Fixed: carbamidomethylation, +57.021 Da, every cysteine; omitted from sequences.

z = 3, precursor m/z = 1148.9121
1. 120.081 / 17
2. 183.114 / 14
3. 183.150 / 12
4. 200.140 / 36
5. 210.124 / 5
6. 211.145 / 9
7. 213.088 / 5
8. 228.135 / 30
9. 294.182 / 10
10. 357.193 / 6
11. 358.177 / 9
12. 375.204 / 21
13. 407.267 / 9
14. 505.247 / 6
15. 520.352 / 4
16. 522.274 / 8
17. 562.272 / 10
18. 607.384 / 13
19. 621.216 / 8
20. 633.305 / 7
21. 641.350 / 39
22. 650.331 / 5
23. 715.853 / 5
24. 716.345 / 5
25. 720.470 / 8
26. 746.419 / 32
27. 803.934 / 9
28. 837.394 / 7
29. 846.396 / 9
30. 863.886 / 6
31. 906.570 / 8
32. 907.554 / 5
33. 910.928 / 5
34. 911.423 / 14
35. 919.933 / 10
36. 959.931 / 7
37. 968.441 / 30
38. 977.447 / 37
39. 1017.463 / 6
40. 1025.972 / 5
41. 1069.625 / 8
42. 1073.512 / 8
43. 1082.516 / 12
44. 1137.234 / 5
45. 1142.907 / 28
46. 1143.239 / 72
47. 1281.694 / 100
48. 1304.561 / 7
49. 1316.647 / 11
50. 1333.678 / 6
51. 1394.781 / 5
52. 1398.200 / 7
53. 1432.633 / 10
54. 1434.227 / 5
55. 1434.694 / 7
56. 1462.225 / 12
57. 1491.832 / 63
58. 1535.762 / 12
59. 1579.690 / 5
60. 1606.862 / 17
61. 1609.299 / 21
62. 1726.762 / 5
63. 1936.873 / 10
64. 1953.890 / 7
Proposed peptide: QVFFGAGNYHLVDENFDPLPDYWLSLLFK
Assignment confidence: 0.99
Calculated mass: 3443.6867 Da
Bond coverage: 15 of 28
Observed mass: 3443.714 Da
Residues the ladder does not order: Q1-V2, G5-A6, G7-V12, D13-N15, P20-W23, F28-K29
Identified fragments: 294.182 y2; 407.267 y3; 520.352 y4; 607.384 y5; 720.470 y6; 1281.694 y10; 641.350 y10++; 1394.781 y11; 1491.832 y12; 746.419 y12++; 1606.862 y13; 803.934 y13++; 1398.200 y23++; 1462.225 y25++; 1535.762 y26++; 1609.299 y27++; 228.135 b2; 375.204 b3; 522.274 b4; 650.331 b6; 1333.678 b12; 846.396 b15++; 919.933 b16++; 1953.890 b17; 977.447 b17++; 1025.972 b18++; 1082.516 b19++; 210.124 b2-H2O; 357.193 b3-H2O; 358.177 b3-NH3; 505.247 b4-NH3; 562.272 b5-NH3; 633.305 b6-NH3; 1316.647 b12-NH3; 715.853 b13-H2O++; 716.345 b13-NH3++; 837.394 b15-H2O++; 910.928 b16-H2O++; 911.423 b16-NH3++; 1936.873 b17-NH3; 968.441 b17-H2O++; 1017.463 b18-NH3++; 1073.512 b19-H2O++; 200.140 a2; 1142.907 precursor-H2O+++; 1143.239 precursor-NH3+++; 183.150 internal PL-CO; 211.145 internal PL; 213.088 internal DP; 120.081 imm(F)

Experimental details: Organism: Homo sapiens. Peptides were generated by digestion with trypsin. For these spectra the fragmentation method was HCD.